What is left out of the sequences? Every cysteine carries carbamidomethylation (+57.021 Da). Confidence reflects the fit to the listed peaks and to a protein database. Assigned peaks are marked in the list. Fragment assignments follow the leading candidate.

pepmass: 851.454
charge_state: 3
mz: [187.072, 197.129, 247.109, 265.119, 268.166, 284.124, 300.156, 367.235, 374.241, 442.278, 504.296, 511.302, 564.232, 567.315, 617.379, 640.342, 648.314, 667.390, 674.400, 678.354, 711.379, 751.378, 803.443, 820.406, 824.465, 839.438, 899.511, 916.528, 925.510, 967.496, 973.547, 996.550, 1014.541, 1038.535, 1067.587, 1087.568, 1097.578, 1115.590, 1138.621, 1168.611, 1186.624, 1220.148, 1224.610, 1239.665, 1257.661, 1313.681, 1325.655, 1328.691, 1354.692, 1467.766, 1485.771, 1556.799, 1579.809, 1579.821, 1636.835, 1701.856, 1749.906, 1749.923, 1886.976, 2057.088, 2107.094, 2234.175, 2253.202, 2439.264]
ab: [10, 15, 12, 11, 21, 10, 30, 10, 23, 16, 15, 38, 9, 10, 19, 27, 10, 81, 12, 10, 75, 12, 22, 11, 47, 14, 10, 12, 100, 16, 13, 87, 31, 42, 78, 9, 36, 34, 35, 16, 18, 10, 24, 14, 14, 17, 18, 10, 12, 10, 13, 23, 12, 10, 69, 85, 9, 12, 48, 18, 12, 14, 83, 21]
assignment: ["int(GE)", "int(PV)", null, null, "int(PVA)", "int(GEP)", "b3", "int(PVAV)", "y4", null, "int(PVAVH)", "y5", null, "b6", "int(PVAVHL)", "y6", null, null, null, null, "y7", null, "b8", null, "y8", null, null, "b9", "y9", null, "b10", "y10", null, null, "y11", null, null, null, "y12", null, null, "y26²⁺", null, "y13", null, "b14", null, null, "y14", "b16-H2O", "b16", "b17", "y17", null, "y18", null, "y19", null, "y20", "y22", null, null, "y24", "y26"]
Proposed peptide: IGEPVAVHLGPGADTAAATLAEHGAVK, 0.99
Modifications: none; Calculated monoisotopic mass: 2551.3395 Da; Share of listed intensity explained: 63%; Bonds covered: 19 of 26; Precursor neutral mass: 2551.340 Da; Residues whose order the peaks leave open: G2-E3, P4-V5, P11-A13, G24-K27

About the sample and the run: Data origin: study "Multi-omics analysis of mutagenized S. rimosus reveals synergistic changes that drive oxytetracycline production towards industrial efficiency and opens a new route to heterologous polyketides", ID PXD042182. Species: Streptomyces rimosus subsp. rimosus. The sample: material: cells. The peptides come from proteins digested with trypsin. Instrument for these spectra: Q Exactive HF. The peak lists were processed by MaxQuant, which moves fragments of known charge to their 1+ m/z.